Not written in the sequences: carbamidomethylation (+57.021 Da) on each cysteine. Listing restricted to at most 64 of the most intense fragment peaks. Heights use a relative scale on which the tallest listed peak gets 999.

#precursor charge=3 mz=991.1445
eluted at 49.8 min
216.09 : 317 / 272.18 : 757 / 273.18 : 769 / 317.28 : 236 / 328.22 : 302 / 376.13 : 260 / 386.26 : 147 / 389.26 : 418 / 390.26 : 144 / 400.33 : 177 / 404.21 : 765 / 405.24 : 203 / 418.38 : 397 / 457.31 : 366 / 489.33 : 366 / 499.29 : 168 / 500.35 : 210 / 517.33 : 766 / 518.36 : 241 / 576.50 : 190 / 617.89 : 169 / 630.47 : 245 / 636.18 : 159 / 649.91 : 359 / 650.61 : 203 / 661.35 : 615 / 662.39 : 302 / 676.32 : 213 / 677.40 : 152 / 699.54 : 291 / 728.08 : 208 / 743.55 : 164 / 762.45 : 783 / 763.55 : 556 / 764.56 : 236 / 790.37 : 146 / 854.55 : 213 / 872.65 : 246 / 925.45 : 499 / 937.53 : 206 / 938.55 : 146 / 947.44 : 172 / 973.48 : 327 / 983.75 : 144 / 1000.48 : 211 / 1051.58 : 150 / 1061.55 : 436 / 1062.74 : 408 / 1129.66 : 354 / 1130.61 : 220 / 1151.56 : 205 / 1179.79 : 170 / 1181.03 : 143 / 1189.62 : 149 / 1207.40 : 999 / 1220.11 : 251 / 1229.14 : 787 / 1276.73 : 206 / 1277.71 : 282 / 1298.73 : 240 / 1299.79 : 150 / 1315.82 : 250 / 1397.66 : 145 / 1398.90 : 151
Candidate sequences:
1. SQGMIPYQMGVNFLESQAGK(+43.01)TGFGQPR | strong
PTMs: carbamylation on K20
Elemental formula: C129H199N37O40S2
Protein: Calponin-like protein OV9M (clik-1, Q23050)
Species: Caenorhabditis elegans
Residues the ladder does not order: S1-Q2, Y7-E15, A18-K20, G22-F23, P26-R27
Peak assignments: b2 (216.09) | y2 (272.18) | b3 (273.18) | b4-H2O (386.26) | y3 (400.33) | b4 (404.21) | b4 iso1 (405.24) | y4 (457.31) | a5 (489.33) | b5-H2O (499.29) | b5-NH3 (500.35) | b5 (517.33) | b5 iso1 (518.36) | y6 (661.35) | y6 iso1 (662.39) | y7 (762.45) | y10 (1061.55) | y21(2+) (1179.79) | y11 (1189.62) | y12 (1276.73) | b24-H2O(2+) (1277.71)

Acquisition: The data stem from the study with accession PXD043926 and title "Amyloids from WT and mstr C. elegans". Taxon: Caenorhabditis elegans. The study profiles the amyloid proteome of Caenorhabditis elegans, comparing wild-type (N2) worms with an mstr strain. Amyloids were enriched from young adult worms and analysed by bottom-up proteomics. Sample details: strain: N2; genotype: wild type; material: whole worms; time: young adult; extract: amyloid enrichment (water-recovered, NaCl-precipitated insoluble fraction). The protein sample was treated with trypsin for digestion. The spectra come from Orbitrap Fusion Lumos, and fragmentation was by HCD. Fragment m/z values are accurate only to about 0.5.